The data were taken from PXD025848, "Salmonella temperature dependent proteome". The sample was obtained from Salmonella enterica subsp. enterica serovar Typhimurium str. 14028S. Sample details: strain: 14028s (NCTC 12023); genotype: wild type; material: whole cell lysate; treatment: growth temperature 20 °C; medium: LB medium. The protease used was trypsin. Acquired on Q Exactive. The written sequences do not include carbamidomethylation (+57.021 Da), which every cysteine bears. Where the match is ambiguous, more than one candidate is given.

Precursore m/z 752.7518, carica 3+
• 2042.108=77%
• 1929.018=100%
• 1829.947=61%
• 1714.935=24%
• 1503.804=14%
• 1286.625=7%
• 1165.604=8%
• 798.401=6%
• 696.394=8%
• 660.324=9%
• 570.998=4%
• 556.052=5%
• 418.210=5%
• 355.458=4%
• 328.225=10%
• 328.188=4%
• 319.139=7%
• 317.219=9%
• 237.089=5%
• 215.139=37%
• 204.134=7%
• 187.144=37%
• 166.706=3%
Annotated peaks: 187.144 a2; 204.134 y2; 215.139 b2; 317.219 y3; 328.188 internal IVD; 328.225 b3; 1714.935 y16; 1829.947 y17; 1929.018 y18; 2042.108 y19
Putative IDs:
  TLIVDAIVRETGACNVQVIGK - 90%
Modifications: only the fixed ones
Theoretical neutral mass: 2255.2308 Da
Precursor error: +1.2 ppm
Intensity explained: 81%
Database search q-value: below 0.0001
Residues whose order the peaks leave open: T1-L2, A6-V18, G20-K21